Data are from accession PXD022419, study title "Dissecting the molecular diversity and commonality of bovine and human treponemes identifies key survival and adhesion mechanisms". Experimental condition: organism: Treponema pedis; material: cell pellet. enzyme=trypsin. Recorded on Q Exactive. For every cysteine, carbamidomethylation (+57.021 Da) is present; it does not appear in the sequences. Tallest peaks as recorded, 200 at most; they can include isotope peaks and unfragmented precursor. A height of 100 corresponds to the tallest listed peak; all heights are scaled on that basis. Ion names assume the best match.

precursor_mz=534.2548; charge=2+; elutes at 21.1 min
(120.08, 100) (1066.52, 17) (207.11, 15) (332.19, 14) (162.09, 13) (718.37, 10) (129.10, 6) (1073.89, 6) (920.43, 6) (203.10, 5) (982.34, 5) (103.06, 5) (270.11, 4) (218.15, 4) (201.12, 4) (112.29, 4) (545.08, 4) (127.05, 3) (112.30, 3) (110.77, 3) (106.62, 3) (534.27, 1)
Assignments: 120.08 is F immonium | 129.10 is y1-H2O | 201.12 is y2-NH3 | 207.11 is a2 | 218.15 is y2 | 332.19 is y3 | 718.37 is y7 | 920.43 is y9
Top candidate: FSDGETVNAK (90%)
Modified residues: none | Formula: C45H70N12O18 | Calculated monoisotopic mass: 1066.4931 Da | From protein: Oligopeptide-binding protein oppA (TPE_2006, S5ZVY6) | Protein positions: 99-108 | Neutral mass: 1066.495 Da | Order not shown by the fragments: S2-D3, G4-V7, A9-K10